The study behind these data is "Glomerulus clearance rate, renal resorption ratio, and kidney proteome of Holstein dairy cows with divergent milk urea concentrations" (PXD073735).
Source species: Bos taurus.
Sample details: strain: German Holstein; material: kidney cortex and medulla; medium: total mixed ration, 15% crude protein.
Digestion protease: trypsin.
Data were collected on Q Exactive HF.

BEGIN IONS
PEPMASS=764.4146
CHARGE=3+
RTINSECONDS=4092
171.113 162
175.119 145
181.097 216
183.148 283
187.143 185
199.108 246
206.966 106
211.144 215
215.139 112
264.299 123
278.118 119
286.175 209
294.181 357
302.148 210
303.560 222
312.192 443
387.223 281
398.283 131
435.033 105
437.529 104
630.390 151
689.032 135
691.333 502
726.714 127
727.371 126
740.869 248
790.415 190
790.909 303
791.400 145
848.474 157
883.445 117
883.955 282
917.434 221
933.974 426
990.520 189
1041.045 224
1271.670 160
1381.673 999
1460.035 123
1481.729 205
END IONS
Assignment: LPTITSVVVPTGYDW(+31.99)RDIVK
Confidence: tentative
Neutral mass: 2290.222 Da
Peak labels:
| m/z | ion |
|---|---|
| 171.113 | int. PT-CO |
| 181.097 | int. PT-H2O |
| 183.148 | a2 |
| 187.143 | int. TI-CO |
| 199.108 | int. PT |
| 211.144 | b2 |
| 215.139 | int. TI |
| 286.175 | int. SVV |
| 294.181 | b3-H2O |
| 312.192 | b3 |
| 387.223 | int. TSVV |
| 630.390 | y5 |
| 691.333 | y11^2+ |
| 726.714 | y19^3+ |
| 740.869 | y12^2+ |
| 790.415 | y13^2+ |
| 848.474 | y6 |
| 883.445 | y15^2+ |
| 933.974 | y16^2+ |
| 990.520 | y17^2+ |
| 1041.045 | y18^2+ |
| 1381.673 | y11 |